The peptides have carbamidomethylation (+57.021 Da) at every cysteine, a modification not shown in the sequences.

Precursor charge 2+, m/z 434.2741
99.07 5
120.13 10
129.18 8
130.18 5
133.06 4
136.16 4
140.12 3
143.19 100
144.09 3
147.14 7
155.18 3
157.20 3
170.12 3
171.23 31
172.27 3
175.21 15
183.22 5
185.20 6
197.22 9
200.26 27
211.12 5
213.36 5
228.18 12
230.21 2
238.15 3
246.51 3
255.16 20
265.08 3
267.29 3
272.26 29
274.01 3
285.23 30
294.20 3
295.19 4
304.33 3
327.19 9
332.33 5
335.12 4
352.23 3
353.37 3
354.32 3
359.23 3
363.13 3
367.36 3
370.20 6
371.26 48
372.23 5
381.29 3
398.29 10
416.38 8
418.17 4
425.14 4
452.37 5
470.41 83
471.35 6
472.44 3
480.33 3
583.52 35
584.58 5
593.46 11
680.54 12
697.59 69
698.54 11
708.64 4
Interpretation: GINLVVPR, firm, 99%
Molecular formula: C39H70N12O10; Calculated monoisotopic mass: 866.5338 Da; Explained intensity: 69%; Bonds covered: 6 of 7; Species: Deinococcus radiodurans; Observed mass: 866.534 Da; Order taken from the database: G1-I2
Assigned peaks: a2 = 143.19, y1-H2O = 157.20, b2 = 171.23, y1 = 175.21, y2-NH3 = 255.16, b3-H2O = 267.29, y2 = 272.26, b3 = 285.23, y3 = 371.26, y3 isotope = 372.23, b4-NH3 = 381.29, b4 = 398.29, y4 = 470.41, y4 isotope = 471.35, b5-NH3 = 480.33, y5 = 583.52, y5 isotope = 584.58, y6-NH3 = 680.54, y6 = 697.59, y6 isotope = 698.54

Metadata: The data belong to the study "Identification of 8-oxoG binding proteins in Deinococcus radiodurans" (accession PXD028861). Biological source: Deinococcus radiodurans R1 = ATCC 13939 = DSM 20539. Proteolytic enzyme: trypsin. How were the ions fragmented? By HCD. Low-resolution MS/MS; allow 0.5 m/z on fragment masses.